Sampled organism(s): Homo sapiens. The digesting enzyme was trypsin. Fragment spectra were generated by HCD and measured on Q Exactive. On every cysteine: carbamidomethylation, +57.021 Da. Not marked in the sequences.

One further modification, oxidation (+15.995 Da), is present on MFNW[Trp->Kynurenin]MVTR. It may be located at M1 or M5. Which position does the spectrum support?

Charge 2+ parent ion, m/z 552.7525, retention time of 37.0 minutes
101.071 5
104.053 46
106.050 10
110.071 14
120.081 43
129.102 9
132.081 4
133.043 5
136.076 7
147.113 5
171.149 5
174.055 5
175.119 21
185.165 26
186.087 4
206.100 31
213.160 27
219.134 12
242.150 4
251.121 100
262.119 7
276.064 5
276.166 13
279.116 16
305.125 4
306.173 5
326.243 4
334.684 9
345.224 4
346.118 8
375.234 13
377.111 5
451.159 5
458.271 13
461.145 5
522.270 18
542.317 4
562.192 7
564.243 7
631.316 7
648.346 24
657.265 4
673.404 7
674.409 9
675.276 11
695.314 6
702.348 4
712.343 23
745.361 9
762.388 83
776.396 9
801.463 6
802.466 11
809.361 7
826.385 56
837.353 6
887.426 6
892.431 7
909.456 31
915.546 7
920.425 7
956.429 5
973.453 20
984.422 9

Take y5+ at 712.343, y6+ at 826.385 and y7+ at 973.453: this evidence fits M5 and not M1. M5 is the site: MFNW[Trp->Kynurenin]M[Oxidation]VTR.

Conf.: probable
Labelled peaks: 104.053 (immonium M) | 120.081 (immonium F) | 175.119 (y1+) | 251.121 (a2+) | 262.119 (internal FN) | 276.166 (y2+) | 279.116 (b2+) | 305.125 (internal NW[Trp->Kynurenin]) | 375.234 (y3+) | 458.271 (y4-CH4SO+) | 522.270 (y4+) | 648.346 (y5-CH4SO+) | 695.314 (y5-NH3+) | 712.343 (y5+) | 762.388 (y6-CH4SO+) | 809.361 (y6-NH3+) | 826.385 (y6+) | 909.456 (y7-CH4SO+) | 956.429 (y7-NH3+) | 973.453 (y7+)